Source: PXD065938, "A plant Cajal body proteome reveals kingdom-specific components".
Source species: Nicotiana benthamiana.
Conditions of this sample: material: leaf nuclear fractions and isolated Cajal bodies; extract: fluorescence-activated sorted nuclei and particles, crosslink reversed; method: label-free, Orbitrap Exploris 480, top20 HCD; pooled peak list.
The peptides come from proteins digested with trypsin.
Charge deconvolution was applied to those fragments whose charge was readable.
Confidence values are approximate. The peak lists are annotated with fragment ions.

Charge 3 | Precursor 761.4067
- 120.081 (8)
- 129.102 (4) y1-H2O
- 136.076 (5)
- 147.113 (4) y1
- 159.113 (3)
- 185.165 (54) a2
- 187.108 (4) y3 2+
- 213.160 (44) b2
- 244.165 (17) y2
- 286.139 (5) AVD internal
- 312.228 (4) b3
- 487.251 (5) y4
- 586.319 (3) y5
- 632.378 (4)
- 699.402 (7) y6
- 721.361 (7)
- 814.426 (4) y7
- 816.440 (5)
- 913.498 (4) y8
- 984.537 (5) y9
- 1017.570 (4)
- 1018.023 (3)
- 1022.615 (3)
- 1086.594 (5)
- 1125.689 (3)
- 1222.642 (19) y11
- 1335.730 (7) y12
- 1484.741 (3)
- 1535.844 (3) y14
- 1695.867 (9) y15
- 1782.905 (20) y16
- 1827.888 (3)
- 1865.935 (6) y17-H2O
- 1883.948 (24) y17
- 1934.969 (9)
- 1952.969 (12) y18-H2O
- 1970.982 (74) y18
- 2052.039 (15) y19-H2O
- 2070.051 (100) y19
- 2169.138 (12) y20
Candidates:
1) LVVSTSC(+57.02)SLLHTAVDLVNEPK, 99%
Mods: carbamidomethylation on C7
Elemental formula: C99H168N26O33S
Precursor mass error: -0.2 ppm
Explained intensity: 88%
Backbone bonds with an ion: 18 of 20
Observed mass: 2281.198 Da
Order taken from the database: S8-L9, H11-T12